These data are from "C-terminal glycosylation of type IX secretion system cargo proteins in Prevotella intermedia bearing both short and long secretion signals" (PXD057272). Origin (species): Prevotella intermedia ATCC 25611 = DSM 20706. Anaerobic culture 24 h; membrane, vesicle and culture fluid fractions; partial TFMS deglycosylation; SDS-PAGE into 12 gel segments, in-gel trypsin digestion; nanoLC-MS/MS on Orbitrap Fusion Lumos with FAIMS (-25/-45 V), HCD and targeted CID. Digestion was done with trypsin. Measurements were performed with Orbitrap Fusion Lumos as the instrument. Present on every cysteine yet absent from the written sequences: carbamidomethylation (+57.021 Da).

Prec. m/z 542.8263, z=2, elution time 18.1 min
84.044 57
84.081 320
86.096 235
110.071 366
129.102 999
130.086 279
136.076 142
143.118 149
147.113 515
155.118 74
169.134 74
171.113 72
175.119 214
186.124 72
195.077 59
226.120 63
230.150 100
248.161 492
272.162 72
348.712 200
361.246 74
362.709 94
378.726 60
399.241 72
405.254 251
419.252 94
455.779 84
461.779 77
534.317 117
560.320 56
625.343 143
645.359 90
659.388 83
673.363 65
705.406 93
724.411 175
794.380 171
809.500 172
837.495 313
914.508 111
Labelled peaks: 84.044 (imm. E-H2O), 84.081 (imm. K-NH3), 86.096 (imm. L/I), 129.102 (y1-H2O), 130.086 (y1-NH3), 147.113 (y1), 230.150 (y2-H2O), 248.161 (y2), 361.246 (y3), 362.709 (b6(2+)), 419.252 (b7(2+)), 534.317 (parent-NH3(2+)), 625.343 (b5), 724.411 (b6), 809.500 (a7), 837.495 (b7)
Candidate: NRKPEVITK - confident, 98%
Chemical formula: C47H85N15O14
Theoretical neutral mass: 1083.6400 Da
Share of listed intensity explained: 60%
Bond coverage: 4 of 8
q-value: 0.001
Neutral mass: 1083.638 Da
Order not shown by the fragments: N1-E5